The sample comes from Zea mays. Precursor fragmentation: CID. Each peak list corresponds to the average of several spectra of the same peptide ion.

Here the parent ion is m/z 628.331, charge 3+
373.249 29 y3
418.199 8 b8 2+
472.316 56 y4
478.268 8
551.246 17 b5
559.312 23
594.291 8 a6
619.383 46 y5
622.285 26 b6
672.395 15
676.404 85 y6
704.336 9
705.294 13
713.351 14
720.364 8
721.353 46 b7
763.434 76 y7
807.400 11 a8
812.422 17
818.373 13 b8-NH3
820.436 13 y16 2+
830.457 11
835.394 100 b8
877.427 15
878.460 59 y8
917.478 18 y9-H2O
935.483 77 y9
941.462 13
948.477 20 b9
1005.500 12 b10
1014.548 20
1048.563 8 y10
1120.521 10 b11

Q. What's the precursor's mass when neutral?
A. It is 1881.971 Da, since (m/z − 1.00728) × 3 gives that value.

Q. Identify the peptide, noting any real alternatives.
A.
#1 DQGIHAVNLGDSGFVVVR [99%]

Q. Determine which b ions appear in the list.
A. b5, b6, b7, b8, b9, b10 and b11.

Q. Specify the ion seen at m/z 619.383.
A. At m/z 619.383: y5, corresponding to the last 5 residues (FVVVR), charge 1+.

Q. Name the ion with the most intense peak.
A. Ion b8 is the peak at m/z 835.394: the first 8 residues (DQGIHAVN), charge 1+.